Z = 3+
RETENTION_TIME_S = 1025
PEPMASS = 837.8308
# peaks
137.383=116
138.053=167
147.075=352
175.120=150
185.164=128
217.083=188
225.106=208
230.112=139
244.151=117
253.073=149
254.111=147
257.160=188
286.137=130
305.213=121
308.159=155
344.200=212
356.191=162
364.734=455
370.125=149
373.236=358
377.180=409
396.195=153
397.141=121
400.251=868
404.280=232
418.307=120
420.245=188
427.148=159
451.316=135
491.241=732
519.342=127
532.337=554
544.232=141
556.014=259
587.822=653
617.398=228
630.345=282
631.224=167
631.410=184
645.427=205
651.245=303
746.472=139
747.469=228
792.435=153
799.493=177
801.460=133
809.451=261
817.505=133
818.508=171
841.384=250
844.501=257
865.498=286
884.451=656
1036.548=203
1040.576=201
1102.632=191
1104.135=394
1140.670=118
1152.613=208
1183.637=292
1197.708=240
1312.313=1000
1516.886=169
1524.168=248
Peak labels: y1 +R 175.120 | y11 1140.670 | y12 +G 1197.708 | b1 +(tmtpro)-V 404.280 | b2 +Q 532.337 | b3 +I 645.427 | b4 +T 746.472 | b5 +A 817.505 | b8 +IGD 1102.632 | b5-H2O 799.493 | tag ion 305.213
Putative peptide: (tmtpro)-VQITAIGDVLGPSINGLASLIR
Estimated probability: 90%
Explained intensity: 14%; Bond coverage: 9 of 21; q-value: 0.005; Residues whose order the peaks leave open: I6-D8, V9-L10, P12-I21

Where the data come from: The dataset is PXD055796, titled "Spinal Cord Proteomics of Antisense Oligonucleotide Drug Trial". The sample was prepared from Homo sapiens. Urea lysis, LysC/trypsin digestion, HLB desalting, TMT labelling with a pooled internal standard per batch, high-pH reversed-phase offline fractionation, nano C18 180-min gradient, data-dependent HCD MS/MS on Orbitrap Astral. Recorded for this sample: run type: fraction series; material: spinal cord tissue; extract: high-pH reversed-phase peptide fraction; fraction: 49. Protease for the digest: trypsin. For these measurements the instrument was Orbitrap Astral and fragmentation was done by HCD.